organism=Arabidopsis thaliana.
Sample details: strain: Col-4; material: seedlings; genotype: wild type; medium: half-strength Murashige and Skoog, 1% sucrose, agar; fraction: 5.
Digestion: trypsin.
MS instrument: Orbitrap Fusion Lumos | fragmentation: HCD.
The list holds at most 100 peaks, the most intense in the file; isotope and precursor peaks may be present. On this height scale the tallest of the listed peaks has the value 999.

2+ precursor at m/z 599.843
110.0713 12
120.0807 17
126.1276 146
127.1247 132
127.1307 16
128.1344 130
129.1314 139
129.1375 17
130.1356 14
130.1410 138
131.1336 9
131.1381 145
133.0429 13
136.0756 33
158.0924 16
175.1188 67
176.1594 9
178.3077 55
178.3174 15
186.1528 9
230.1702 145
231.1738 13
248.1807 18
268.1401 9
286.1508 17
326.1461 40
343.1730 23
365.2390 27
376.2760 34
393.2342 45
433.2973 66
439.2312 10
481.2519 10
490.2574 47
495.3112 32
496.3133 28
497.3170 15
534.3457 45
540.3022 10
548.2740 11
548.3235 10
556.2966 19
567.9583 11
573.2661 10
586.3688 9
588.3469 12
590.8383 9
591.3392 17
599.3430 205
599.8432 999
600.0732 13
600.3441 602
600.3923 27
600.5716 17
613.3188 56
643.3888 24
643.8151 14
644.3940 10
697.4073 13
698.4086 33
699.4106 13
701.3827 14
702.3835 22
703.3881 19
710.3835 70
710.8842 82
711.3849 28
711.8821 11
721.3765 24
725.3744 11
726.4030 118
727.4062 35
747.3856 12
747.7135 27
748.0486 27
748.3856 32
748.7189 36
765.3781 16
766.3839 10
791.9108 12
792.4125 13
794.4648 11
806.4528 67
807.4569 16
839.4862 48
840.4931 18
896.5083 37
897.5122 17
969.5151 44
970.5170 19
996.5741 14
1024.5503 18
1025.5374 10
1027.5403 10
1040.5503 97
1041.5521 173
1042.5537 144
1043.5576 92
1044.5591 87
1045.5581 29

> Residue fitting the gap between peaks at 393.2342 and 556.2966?
The separation is 163.0624, consistent with tyrosine (Y) at residue mass 163.0633.

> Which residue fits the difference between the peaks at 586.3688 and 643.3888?
The observed gap, 57.0200, agrees with the residue mass of glycine (G), 57.0215.

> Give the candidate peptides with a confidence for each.
1) [TMT6plex]-YYGLLGQR, very strong

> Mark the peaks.
ion	m/z
precursor^2	599.84
precursor^2 13C	600.34
reporter ion	126.13
reporter ion	131.14
intact tag	230.17
reporter ion	129.13
reporter ion	130.14
reporter ion	127.12
reporter ion	128.13
b4	726.40
y7	806.45
y1	175.12
b3	613.32
b5	839.49
b1	393.23
b6	896.51
b4 13C	727.41
a4	698.41
Imm-Y	136.08
a1	365.24
y6	643.39
y3-NH3	343.17
b2	556.30
b5 13C	840.49
b6 13C	897.51
reporter ion	129.14
y2-NH3	286.15
y7 13C	807.46
reporter ion	127.13
y1-NH3	158.09
reporter ion	130.14
intact tag 13C	231.17
a4 13C	699.41
y6 13C	644.39
reporter ion	131.13
precursor-H2O^2	590.84
y5	586.37

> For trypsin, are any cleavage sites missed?
No.